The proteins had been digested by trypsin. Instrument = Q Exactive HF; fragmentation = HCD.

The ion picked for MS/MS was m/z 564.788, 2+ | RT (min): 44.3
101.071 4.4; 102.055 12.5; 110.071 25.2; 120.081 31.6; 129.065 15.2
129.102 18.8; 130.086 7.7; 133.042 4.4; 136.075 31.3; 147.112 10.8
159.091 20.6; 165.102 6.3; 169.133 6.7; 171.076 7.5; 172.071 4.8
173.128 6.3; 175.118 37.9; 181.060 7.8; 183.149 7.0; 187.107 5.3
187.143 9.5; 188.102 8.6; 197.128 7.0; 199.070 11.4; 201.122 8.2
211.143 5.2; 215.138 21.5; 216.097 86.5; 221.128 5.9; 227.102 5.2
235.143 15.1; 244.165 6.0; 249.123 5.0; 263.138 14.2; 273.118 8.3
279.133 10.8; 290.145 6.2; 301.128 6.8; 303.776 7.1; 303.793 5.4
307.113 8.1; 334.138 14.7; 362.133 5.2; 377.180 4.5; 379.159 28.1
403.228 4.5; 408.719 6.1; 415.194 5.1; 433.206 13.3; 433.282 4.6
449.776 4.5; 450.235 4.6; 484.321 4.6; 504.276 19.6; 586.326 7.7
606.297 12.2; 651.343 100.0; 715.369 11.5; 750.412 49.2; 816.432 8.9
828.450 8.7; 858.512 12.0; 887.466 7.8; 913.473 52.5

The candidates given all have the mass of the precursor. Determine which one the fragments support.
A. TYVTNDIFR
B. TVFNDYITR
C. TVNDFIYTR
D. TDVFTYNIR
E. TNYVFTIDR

E - TNYVFTIDR. b and y ions that find a matching peak: 1 for A, 2 for B, 2 for C, 1 for D and 9 for E.

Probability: 0.99
Peak labels:
651.343,y5
216.097,b2
913.473,y7
750.412,y6
175.118,y1
120.081,imm. F
136.075,imm. Y
379.159,b3
215.138,internal TI
504.276,y4
235.143,internal YV-CO
263.138,internal YV
199.070,b2-NH3
187.143,internal TI-CO
188.102,a2
273.118,y2-NH3
197.128,internal TI-H2O
290.145,y2
221.128,internal FT-CO
362.133,b3-NH3
249.123,internal FT
377.180,internal NYV
403.228,y3